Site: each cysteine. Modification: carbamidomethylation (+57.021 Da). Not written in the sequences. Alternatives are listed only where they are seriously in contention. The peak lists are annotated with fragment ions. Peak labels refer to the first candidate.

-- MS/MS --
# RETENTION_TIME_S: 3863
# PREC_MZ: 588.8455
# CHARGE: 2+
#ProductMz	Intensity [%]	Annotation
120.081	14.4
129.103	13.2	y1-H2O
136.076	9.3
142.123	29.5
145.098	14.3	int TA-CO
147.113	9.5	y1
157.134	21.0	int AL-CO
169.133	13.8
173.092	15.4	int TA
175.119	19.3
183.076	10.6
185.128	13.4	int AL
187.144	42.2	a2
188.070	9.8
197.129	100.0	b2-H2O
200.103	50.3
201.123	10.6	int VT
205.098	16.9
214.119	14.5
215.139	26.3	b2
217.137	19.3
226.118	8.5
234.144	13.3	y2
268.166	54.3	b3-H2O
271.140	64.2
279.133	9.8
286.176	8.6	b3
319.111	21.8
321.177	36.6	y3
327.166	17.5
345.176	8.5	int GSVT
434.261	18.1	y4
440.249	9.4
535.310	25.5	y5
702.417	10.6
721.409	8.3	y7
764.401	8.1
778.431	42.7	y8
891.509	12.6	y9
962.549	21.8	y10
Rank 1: ITALGSVTISSK
Match confidence: 0.99
Formula: C51H93N13O18 | Monoisotopic mass: 1175.6762 Da | Mass error: +0.2 ppm | Share of listed intensity explained: 59% | Bonds covered: 9 of 11 | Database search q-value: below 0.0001 | Taxon: Proteus mirabilis | Measured neutral mass: 1175.676 Da | Residues the ladder does not order: I1-T2, S6-V7

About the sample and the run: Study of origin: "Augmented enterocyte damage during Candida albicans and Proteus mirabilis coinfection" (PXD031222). Species listed for the study: Candida albicans and Proteus mirabilis HI4320. The sample: strain: HI4320; medium: KBM cell culture medium; treatment: none (unconditioned medium); time: 5 h. Digested with trypsin. Spectra from Q Exactive HF.